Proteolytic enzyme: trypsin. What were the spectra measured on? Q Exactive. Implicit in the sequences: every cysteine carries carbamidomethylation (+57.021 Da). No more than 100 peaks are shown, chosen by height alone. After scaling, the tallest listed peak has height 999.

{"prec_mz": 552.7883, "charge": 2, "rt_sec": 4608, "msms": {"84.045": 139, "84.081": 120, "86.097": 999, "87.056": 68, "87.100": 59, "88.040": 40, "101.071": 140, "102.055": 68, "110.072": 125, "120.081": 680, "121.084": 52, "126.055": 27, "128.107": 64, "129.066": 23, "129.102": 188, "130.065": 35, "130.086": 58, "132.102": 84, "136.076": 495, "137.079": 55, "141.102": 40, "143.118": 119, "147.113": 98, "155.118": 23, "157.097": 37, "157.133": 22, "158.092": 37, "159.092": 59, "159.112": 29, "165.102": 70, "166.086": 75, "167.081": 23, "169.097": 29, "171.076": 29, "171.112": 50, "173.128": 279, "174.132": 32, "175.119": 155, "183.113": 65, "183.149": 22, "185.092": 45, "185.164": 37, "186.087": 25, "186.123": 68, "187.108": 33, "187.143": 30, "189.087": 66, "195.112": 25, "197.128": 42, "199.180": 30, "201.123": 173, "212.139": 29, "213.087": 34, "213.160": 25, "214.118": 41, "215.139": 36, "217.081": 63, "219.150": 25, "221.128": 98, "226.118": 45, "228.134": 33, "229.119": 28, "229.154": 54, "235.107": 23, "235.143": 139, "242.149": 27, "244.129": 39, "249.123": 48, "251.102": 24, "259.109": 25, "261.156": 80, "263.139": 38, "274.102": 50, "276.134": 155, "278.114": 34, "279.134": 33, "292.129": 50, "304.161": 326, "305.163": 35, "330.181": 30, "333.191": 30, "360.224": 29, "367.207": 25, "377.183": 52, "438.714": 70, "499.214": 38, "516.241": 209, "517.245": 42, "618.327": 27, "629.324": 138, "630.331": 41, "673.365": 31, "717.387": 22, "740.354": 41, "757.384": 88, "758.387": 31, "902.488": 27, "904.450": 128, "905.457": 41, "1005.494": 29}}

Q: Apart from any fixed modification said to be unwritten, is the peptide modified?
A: No, there is none to report.

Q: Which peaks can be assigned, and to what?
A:
175.12 → y1
304.16 → y2
516.24 → y4
629.32 → y5
757.38 → y6
904.45 → y7
1005.49 → y8
201.12 → b2
158.09 → y1-NH3
499.21 → y4-NH3
740.35 → y6-NH3
183.11 → b2-H2O
330.18 → b3-H2O
173.13 → a2
185.09 → int. PD-CO
213.09 → int. PD
221.13 → int. TF-CO
242.15 → int. QL
249.12 → int. TF
276.13 → int. FQ
377.18 → int. TFQ
84.05 → imm E-H2O
86.10 → imm L/I
88.04 → imm D
101.07 → imm Q
102.06 → imm E
120.08 → imm F
87.10 → imm L/I isotope
121.08 → imm F isotope
174.13 → a2 isotope
305.16 → y2 isotope
517.25 → y4 isotope
630.33 → y5 isotope
758.39 → y6 isotope
905.46 → y7 isotope

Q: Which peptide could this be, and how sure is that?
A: VTFQLPDER [high, 99%]

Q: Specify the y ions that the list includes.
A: y1, y2, y4, y5, y6, y7 and y8.